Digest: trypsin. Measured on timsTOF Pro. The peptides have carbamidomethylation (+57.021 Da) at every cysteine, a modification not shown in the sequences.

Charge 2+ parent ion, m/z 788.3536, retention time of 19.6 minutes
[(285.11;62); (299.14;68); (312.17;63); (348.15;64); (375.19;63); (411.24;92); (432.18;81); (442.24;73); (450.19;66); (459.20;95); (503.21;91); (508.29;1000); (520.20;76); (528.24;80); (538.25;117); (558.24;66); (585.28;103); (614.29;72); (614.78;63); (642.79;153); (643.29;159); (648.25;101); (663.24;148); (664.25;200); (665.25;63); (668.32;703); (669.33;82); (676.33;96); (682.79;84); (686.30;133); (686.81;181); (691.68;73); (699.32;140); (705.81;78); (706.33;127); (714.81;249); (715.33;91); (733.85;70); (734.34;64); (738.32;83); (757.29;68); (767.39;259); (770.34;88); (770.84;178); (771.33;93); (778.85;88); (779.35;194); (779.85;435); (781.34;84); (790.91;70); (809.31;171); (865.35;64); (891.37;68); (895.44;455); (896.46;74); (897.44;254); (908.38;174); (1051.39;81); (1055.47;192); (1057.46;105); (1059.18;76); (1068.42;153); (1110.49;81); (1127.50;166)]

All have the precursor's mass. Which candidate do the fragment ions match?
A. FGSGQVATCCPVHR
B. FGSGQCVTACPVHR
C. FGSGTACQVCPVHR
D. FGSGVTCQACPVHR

FGSGTACQVCPVHR, labeled C. b and y ions matched to peaks: 6 for A, 6 for B, 12 for C and 6 for D.

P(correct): 99%
Ions assigned:
312.17 y2+
411.24 y3+
508.29 y4+
668.32 y5+
767.39 y6+
895.44 y7+
1055.47 y8+
528.24 y8++
614.29 y10++
642.79 y11++
686.30 y12++
714.81 y13++
450.19 b5+
809.31 b8+
908.38 b9+
1068.42 b10+
705.81 y13-H2O++
432.18 b5-H2O+
503.21 b6-H2O+
663.24 b7-H2O+
891.37 b9-NH3+
1051.39 b10-NH3+
779.35 parent-H2O++
779.85 parent-NH3++
459.20 int. ACQV
643.29 y11++ iso1
686.81 y12++ iso1